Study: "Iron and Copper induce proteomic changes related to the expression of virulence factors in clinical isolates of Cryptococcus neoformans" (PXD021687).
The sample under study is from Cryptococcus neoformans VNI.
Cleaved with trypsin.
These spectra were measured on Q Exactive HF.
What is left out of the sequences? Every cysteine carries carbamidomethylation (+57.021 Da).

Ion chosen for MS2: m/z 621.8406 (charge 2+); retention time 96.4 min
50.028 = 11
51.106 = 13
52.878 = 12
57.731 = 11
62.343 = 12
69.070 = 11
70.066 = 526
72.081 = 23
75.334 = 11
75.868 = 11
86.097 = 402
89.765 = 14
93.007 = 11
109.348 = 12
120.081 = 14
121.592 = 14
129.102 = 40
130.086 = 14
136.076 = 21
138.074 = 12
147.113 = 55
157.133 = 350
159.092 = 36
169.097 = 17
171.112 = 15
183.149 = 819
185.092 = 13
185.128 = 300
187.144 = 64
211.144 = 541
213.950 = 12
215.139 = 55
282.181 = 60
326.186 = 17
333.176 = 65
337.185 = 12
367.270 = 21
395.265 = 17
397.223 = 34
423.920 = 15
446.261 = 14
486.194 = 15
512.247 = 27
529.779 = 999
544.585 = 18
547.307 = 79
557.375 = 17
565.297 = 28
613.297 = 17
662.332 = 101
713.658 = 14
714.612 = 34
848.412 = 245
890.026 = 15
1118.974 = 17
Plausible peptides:
  LAPIWDTLGEK, 99%
Chemical formula: C58H91N13O17; Calculated monoisotopic mass: 1241.6656 Da; Bonds covered: 9 of 10; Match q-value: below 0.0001; Stretches of unproven order: G9-E10
Marked peaks: [(70.066, "P immonium"), (86.097, "L/I immonium"), (129.102, "y1-H2O+"), (130.086, "y1-NH3+"), (147.113, "y1+"), (157.133, "a2+"), (159.092, "W immonium"), (169.097, "internal AP"), (171.112, "internal LG"), (183.149, "internal PI-CO"), (185.128, "b2+"), (187.144, "internal TL-CO"), (211.144, "internal PI"), (215.139, "internal TL"), (282.181, "b3+"), (333.176, "y3+"), (367.270, "a4+"), (395.265, "b4+"), (397.223, "internal PIW"), (446.261, "y4+"), (512.247, "internal PIWD"), (529.779, "y9++"), (547.307, "y5+"), (565.297, "y10++"), (613.297, "internal PIWDT"), (662.332, "y6+"), (848.412, "y7+")]